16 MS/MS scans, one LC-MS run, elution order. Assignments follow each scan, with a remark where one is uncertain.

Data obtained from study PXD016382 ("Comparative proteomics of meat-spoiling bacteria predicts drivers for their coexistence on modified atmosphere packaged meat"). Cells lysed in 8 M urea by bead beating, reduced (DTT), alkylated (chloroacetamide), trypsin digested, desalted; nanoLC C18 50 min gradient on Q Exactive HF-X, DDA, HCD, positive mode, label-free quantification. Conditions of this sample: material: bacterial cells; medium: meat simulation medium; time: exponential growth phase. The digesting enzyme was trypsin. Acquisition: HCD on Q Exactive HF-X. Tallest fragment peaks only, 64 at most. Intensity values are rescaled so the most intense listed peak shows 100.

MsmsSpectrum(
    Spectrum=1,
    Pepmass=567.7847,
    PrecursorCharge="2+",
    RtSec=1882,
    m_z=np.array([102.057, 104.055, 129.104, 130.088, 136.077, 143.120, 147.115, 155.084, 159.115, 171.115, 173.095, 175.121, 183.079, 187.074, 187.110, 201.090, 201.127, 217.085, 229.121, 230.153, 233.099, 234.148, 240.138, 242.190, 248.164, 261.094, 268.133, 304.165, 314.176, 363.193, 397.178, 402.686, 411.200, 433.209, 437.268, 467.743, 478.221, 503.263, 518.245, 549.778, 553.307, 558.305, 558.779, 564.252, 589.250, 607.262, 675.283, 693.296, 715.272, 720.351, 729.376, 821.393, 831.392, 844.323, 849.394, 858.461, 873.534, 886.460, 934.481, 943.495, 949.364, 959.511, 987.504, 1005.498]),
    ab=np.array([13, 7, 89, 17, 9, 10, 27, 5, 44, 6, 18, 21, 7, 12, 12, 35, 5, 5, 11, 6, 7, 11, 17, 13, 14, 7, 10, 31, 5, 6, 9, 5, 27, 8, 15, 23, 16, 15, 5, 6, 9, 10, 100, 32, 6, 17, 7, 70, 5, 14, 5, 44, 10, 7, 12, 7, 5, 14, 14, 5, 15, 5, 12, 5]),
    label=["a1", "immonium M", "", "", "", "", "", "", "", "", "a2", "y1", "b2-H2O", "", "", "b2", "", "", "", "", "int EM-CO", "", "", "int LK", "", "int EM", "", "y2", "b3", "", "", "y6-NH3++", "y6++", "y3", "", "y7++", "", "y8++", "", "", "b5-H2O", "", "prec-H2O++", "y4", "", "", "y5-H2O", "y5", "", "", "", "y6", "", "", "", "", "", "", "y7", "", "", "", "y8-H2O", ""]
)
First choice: EALKEMEER
Chance of being right: 0.99
Chemical formula: C46H79N13O18S
Mass error: +14.2 ppm
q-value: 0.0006
Peptide ends: one end was not made by the enzyme

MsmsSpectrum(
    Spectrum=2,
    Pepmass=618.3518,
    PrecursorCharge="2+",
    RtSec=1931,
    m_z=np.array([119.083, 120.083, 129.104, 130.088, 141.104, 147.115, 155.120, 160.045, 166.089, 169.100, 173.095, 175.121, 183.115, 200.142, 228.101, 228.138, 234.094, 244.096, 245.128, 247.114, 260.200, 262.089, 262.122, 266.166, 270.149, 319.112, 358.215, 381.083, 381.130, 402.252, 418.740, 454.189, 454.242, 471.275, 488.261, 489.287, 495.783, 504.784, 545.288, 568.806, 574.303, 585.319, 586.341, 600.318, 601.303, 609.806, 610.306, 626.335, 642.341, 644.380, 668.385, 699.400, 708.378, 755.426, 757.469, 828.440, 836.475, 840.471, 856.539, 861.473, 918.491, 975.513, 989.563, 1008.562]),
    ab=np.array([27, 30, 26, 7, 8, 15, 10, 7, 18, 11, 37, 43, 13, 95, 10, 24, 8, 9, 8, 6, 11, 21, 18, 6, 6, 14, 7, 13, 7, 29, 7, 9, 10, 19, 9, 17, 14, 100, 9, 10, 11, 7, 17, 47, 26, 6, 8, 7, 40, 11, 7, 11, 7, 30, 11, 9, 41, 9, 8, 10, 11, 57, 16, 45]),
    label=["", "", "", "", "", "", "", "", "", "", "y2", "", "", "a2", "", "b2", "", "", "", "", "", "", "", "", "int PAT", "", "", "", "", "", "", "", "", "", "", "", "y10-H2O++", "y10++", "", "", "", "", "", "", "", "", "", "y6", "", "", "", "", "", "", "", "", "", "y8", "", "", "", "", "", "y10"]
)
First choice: NIPATITSHKPG
Chance of being right: 0.30
Alternative assignments: none of these, probability 0.70

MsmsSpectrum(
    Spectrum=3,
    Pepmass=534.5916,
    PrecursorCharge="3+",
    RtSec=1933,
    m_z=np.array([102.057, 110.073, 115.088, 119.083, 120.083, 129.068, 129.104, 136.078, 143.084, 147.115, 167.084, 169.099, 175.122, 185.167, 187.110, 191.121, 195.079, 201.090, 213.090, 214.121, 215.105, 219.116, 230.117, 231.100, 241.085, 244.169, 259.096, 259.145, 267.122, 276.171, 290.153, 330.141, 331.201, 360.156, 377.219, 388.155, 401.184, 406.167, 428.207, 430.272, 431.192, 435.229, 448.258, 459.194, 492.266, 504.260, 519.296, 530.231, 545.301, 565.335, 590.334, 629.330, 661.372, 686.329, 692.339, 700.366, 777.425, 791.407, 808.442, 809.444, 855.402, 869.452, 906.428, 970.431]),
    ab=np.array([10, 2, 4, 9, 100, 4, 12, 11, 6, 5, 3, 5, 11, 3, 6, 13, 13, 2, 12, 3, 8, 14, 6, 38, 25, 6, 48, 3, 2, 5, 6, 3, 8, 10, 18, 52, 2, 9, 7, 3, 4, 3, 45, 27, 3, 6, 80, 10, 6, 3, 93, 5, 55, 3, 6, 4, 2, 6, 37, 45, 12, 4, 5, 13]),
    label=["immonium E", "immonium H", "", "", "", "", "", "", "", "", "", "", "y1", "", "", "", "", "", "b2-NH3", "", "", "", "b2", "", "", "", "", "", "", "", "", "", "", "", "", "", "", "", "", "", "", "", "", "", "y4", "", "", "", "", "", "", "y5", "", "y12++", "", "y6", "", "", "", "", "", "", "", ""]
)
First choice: TQEDAENLAHAM(ox)VR at M+1
Chance of being right: 0.60
Alternative assignments: none of these, probability 0.40

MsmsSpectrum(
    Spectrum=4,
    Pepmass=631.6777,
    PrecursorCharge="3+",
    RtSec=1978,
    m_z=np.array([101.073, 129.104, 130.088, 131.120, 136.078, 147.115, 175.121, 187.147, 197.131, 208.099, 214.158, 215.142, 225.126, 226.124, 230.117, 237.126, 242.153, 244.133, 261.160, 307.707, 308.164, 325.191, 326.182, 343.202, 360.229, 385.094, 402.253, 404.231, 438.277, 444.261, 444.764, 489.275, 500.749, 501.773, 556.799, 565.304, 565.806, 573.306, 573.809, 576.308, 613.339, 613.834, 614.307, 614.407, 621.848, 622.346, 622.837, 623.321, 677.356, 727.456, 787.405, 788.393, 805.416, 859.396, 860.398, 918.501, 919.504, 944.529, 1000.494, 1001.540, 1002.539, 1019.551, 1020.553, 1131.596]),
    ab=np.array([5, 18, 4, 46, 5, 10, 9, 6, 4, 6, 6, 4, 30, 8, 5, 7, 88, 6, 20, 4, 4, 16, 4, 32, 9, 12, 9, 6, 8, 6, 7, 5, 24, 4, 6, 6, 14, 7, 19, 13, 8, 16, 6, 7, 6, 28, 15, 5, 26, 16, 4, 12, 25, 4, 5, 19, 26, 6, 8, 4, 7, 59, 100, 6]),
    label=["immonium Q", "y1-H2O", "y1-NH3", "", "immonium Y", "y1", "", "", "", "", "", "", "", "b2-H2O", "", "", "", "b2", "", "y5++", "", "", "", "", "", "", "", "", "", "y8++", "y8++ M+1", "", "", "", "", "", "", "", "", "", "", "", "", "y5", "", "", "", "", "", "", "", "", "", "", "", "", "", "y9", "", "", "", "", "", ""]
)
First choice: DKINQSYVGSGEPTLRK at M+1
Chance of being right: 0.70
Alternative assignments: none of these, probability 0.30

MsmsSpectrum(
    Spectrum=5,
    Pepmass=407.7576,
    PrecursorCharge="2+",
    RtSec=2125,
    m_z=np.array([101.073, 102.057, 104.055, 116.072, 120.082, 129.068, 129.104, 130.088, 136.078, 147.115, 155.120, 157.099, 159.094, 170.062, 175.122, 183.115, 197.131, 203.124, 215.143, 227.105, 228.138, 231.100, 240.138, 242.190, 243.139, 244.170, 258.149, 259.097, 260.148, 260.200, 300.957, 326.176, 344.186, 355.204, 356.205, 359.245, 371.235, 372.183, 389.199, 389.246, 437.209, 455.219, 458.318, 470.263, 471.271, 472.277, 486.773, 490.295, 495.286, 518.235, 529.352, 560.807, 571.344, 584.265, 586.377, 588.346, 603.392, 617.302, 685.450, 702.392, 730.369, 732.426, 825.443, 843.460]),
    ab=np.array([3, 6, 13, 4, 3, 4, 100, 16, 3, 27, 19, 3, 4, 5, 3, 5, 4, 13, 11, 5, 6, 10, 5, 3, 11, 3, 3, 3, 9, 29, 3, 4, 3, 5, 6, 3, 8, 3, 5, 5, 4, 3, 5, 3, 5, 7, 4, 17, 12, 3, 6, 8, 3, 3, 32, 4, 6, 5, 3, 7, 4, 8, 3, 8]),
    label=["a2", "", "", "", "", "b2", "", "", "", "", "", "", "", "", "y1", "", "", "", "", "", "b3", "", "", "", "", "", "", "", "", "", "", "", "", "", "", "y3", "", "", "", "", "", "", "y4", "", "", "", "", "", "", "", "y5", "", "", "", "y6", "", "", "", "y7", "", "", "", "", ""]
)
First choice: GAVGAVLAR at M+1
Chance of being right: 0.90
Chemical formula: C35H64N12O10
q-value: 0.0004

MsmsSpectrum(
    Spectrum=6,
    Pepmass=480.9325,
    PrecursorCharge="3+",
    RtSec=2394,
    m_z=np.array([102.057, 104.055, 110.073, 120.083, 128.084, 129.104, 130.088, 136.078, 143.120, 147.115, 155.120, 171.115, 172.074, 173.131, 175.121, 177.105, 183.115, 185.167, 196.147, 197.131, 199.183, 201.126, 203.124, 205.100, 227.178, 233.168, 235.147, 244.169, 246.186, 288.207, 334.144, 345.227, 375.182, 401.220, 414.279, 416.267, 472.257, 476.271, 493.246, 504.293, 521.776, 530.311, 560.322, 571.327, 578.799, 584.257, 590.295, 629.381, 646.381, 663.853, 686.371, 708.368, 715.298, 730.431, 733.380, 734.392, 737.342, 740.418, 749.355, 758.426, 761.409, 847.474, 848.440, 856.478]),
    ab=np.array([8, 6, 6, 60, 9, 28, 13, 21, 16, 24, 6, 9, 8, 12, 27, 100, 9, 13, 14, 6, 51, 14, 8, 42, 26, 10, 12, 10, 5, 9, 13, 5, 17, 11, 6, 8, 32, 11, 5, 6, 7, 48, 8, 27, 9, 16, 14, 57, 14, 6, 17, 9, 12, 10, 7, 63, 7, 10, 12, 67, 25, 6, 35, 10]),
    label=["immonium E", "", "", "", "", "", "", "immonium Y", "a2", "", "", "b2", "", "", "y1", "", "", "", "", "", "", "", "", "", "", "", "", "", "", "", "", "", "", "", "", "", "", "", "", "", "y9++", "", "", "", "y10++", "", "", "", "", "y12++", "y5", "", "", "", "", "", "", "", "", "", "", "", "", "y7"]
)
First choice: LGINGEGIGYYKR at M+1
Chance of being right: 0.85
Alternative assignments: none of these, probability 0.15
Chemical formula: C65H102N18O19
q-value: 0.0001

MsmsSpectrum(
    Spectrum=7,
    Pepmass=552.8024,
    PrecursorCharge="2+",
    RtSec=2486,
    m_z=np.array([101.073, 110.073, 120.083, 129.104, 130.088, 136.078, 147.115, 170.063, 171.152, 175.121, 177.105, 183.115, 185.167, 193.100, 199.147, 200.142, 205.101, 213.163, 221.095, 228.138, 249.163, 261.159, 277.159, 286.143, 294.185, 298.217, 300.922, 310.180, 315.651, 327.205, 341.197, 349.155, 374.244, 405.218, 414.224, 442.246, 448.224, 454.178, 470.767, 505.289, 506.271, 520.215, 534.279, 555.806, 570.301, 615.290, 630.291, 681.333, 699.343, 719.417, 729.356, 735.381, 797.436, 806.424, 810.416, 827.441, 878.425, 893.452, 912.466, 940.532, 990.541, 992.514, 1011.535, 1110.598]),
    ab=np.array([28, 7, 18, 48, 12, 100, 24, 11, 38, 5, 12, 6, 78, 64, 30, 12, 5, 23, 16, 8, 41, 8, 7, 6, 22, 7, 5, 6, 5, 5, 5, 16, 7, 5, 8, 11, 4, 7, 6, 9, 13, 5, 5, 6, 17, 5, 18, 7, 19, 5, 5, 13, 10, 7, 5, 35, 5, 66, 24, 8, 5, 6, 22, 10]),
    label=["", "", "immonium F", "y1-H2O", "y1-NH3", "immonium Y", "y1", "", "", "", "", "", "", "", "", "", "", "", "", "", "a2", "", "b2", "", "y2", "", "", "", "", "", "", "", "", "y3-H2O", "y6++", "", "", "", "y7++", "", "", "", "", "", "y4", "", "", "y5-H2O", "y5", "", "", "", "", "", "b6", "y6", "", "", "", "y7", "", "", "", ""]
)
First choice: YLKEFEFK at M+1
Chance of being right: 0.99
Chemical formula: C55H78N10O14
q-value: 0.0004

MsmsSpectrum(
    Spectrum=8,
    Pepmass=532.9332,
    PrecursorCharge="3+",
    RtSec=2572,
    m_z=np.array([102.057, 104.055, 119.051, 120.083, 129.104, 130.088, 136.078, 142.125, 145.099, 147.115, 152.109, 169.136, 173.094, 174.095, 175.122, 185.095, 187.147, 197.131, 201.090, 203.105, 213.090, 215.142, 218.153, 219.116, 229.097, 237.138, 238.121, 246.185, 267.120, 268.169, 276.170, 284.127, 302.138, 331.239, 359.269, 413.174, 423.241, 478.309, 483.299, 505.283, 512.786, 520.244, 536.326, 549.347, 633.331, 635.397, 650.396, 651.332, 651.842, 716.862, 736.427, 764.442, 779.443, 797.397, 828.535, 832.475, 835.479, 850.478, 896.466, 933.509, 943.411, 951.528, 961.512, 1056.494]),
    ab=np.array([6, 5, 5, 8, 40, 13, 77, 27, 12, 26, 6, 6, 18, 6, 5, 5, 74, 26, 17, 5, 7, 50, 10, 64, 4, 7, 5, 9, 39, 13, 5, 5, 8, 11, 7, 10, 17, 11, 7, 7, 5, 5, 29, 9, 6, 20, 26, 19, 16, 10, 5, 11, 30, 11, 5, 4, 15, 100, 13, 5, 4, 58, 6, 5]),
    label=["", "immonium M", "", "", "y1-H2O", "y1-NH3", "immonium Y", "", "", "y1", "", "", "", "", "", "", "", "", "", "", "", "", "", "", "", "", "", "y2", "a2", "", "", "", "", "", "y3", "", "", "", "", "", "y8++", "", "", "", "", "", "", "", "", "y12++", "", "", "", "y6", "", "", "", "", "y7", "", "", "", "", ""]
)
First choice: YMGGYKVC(cam)YDLVK at M+1
Chance of being right: 0.99
Chemical formula: C73H110N16O20S2
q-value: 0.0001
Source protein: Fructose-1,6-bisphosphate aldolase, class II (fba, A0A2R7ZQQ4)
Species: Carnobacterium divergens

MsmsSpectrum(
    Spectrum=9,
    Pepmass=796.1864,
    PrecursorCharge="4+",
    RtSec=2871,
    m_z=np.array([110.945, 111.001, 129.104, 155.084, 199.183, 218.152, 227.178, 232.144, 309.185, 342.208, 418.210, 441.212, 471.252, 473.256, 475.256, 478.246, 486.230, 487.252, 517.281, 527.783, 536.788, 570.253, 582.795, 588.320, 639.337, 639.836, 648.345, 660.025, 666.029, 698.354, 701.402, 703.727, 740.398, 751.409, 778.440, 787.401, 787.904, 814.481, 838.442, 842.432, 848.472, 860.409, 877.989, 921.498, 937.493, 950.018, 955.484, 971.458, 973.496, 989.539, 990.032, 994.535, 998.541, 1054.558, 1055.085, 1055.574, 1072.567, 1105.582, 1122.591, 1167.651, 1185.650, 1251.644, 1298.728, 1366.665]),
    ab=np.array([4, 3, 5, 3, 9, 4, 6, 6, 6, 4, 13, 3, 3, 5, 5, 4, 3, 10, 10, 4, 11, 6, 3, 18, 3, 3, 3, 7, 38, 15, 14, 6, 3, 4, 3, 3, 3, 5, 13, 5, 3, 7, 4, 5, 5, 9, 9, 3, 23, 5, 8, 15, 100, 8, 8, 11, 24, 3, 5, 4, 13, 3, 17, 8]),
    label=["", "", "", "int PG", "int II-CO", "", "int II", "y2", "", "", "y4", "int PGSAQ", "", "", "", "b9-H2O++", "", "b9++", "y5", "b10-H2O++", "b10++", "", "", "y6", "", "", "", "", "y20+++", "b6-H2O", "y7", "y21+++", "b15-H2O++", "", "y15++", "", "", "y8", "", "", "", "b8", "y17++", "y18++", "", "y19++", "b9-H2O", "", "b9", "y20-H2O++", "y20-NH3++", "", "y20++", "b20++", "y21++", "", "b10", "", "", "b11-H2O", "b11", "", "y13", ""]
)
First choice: EEEKTVSGIVLPGSAQEKPQTGTIIAVGEGR at M+1
Chance of being right: 0.99
Chemical formula: C136H230N38O49
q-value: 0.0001
Source protein: Co-chaperonin GroES (groES, A0A2R7ZWK1)
Species: Carnobacterium divergens

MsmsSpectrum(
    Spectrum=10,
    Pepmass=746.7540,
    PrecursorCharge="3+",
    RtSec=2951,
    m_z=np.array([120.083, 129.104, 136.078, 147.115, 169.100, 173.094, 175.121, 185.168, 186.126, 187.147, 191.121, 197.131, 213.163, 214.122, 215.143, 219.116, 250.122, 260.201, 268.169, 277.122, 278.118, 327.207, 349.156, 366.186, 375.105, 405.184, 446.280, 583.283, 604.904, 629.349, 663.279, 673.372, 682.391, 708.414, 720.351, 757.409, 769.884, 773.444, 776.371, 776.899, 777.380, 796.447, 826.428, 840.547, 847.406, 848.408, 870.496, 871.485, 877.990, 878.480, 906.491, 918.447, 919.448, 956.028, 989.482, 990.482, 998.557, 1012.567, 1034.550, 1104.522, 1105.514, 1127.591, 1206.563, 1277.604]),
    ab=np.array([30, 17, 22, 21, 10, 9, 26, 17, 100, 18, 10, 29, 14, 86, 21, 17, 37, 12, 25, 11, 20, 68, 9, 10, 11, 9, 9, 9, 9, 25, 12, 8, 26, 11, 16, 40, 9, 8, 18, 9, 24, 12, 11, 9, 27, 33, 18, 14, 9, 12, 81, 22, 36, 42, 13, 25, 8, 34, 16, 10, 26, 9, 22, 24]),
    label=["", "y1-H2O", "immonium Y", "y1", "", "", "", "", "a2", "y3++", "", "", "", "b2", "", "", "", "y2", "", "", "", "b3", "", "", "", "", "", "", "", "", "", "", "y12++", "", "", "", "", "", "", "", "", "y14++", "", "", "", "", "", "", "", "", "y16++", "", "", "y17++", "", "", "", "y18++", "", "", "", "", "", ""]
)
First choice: NVLVGYVEPHARPETMALLK at M+1
Chance of being right: 0.90
Chemical formula: C101H165N27O28S
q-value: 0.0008
Source protein: histidine kinase (CKN69_03190, A0A7Z8CZS7)
Species: Carnobacterium divergens

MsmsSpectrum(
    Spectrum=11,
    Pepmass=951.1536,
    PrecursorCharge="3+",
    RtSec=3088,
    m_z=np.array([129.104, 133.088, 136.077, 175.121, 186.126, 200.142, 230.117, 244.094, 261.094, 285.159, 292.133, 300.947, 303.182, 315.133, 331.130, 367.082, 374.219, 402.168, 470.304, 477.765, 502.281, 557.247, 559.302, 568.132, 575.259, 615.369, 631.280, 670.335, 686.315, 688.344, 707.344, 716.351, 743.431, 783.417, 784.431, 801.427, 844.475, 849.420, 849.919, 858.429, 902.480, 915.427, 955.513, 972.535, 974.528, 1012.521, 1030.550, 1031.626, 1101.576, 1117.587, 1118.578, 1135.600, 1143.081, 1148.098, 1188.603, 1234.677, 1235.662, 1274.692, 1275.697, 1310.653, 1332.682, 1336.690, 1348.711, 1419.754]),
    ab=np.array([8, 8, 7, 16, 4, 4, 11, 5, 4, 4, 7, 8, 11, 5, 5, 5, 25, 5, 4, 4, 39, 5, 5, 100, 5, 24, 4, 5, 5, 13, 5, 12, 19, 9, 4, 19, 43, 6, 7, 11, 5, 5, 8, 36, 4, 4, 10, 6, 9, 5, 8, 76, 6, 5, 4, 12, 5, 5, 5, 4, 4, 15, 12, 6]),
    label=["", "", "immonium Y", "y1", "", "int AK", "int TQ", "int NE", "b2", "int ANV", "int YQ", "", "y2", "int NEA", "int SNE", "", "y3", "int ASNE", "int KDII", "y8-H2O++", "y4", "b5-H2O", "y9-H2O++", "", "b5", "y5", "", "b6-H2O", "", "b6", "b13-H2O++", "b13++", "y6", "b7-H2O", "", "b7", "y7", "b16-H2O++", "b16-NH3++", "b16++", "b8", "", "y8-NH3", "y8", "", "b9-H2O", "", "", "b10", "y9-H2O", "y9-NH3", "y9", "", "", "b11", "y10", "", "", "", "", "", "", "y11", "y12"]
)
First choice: EMAKDIITQASNEANVYQTQIQAQR at M+1
Chance of being right: 0.99
Chemical formula: C119H196N36O43S
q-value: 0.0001

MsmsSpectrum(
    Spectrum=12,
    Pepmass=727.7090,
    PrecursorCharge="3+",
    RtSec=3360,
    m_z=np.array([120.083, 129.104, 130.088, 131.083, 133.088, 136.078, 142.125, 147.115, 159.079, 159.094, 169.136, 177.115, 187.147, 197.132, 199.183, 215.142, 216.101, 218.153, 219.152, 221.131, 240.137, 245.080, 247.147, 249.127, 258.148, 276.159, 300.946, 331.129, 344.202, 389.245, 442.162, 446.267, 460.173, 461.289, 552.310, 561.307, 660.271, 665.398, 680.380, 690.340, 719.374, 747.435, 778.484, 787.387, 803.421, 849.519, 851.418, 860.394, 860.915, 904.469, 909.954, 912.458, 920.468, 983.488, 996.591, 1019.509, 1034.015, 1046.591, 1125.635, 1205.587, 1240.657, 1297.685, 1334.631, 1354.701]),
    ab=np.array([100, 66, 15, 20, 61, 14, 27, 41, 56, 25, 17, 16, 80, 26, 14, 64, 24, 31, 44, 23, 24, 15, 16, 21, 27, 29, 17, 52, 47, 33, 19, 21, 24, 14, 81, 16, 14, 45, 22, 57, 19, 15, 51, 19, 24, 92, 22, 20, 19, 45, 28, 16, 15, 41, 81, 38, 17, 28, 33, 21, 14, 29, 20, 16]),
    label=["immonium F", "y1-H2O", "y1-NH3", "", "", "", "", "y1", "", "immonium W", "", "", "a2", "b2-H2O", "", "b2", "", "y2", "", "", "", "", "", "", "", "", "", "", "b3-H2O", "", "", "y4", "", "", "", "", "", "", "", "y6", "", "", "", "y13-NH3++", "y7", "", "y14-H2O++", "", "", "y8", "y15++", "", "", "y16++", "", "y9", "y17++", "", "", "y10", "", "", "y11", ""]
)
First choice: LTFVEQKEWDTIEDDIAK at M+1
Chance of being right: 0.99
Chemical formula: C98H150N22O34
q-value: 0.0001

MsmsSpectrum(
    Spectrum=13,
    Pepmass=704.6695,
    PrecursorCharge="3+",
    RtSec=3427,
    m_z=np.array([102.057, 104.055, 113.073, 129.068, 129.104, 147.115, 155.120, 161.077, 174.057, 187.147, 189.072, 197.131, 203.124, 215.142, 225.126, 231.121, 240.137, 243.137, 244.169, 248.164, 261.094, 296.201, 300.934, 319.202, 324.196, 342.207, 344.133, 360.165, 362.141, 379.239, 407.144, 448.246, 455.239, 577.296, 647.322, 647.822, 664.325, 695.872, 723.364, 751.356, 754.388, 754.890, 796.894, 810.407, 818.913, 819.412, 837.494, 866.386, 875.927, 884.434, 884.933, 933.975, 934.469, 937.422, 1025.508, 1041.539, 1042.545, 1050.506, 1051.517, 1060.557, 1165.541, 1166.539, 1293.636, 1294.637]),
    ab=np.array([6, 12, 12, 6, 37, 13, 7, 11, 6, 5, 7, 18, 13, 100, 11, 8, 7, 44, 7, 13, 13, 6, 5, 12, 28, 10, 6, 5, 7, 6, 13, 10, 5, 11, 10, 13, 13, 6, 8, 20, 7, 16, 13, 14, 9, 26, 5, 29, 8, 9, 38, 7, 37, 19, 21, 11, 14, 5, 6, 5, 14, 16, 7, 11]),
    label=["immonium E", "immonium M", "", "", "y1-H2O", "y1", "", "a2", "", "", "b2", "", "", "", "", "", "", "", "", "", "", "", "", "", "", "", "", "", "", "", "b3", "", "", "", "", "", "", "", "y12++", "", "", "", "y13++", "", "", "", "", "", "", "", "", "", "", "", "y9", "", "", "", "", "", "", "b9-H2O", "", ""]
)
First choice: GMW(diox)LFYEKPETEFFGAK
Chance of being right: 0.40
Alternative assignments: none of these, probability 0.60

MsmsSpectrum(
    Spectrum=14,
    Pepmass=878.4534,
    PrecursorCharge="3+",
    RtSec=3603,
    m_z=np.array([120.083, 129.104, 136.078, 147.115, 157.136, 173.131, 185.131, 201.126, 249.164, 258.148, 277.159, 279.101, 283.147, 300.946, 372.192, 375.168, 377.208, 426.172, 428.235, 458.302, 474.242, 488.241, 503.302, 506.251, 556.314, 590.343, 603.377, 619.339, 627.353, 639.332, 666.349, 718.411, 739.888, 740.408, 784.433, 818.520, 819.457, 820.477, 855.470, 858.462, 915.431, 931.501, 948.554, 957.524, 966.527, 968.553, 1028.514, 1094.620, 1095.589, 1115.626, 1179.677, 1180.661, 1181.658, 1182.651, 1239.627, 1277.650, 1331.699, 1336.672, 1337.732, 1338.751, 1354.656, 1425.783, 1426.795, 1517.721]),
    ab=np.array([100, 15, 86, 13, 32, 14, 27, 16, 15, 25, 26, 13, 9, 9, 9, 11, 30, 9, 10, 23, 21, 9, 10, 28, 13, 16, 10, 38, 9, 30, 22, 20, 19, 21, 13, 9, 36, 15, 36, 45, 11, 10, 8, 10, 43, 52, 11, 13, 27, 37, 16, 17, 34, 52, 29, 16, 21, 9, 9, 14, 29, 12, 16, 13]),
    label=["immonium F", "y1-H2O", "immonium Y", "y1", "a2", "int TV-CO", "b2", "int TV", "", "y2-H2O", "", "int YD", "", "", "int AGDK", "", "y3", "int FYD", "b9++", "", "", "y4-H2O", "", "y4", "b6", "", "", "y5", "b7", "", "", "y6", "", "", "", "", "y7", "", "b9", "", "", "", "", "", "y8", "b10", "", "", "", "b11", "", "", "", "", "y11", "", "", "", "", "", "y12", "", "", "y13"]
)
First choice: ALAGDKAIDLFYDGSEFTVLETEK at M+1
Chance of being right: 0.99
Chemical formula: C119H182N26O41
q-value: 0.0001
Source protein: pyridoxal kinase (thiD, A0A5F0MMD5)
Species: Carnobacterium divergens

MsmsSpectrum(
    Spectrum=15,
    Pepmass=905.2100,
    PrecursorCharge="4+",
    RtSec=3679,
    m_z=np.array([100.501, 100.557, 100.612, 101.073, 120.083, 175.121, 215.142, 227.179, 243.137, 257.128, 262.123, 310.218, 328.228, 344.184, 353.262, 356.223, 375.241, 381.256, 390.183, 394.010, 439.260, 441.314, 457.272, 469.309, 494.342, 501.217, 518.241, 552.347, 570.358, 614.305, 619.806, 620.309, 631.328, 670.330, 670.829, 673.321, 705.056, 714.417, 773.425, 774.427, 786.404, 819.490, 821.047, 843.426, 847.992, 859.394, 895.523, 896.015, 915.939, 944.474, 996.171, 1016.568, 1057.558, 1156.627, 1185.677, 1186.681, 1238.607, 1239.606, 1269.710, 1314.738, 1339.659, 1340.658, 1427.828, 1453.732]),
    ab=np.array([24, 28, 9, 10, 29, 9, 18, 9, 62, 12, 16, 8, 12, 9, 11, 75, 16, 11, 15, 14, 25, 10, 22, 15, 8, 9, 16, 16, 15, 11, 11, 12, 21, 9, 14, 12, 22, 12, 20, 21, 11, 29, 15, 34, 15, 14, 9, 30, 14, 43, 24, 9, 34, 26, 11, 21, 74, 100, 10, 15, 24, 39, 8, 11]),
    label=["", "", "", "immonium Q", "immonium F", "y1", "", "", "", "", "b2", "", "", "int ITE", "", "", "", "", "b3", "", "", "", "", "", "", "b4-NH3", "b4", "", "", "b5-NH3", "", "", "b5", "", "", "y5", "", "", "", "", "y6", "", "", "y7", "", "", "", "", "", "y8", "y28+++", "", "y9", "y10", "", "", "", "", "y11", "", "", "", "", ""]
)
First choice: FNQQLPTDGSTMKIESTDDPAAIVLTGITEHMR at M+1
Chance of being right: 0.90
Chemical formula: C154H250N42O54S2
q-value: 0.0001

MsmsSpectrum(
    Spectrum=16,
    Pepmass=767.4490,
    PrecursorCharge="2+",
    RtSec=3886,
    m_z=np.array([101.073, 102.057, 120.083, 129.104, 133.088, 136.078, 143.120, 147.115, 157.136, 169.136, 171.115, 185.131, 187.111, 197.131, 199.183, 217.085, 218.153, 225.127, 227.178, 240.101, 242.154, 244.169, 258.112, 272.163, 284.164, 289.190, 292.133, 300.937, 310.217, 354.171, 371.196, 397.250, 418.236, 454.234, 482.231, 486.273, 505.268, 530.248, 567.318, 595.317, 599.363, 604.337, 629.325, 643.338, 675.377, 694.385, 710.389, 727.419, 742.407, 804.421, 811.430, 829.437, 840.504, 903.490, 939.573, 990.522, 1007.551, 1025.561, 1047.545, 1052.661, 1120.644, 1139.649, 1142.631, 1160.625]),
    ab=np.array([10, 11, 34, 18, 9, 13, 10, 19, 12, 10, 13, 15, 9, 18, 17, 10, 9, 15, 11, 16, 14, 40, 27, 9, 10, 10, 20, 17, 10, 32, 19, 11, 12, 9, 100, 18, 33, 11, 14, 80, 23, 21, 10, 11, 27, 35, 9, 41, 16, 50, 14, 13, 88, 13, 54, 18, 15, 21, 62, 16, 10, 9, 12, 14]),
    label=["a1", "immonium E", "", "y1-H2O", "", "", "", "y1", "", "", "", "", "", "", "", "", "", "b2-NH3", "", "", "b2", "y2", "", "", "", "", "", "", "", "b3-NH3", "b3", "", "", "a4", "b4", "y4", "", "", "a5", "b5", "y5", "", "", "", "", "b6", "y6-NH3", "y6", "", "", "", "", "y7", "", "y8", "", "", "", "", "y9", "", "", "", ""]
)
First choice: QLEQ(-nh3)LVIQLNQPK
Chance of being right: 0.75
Alternative assignments: none of these, probability 0.25